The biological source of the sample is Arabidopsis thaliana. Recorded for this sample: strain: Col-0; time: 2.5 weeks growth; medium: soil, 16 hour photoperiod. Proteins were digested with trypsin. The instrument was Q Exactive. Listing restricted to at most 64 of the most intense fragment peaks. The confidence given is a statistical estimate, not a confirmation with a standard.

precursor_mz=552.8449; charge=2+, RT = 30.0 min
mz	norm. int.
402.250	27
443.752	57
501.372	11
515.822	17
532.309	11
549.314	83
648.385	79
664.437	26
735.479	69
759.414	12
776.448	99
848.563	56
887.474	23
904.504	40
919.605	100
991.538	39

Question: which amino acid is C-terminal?
Residue: lysine (K).

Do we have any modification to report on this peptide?
None to report.

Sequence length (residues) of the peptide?
Residues: 10.

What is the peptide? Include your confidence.
GQALAYLLKK
Estimated confidence: secure, 99%
Next best: none found

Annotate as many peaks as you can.
  501.372 y4
  664.437 y5
  735.479 y6
  848.563 y7
  919.605 y8
  515.822 y9-17^2+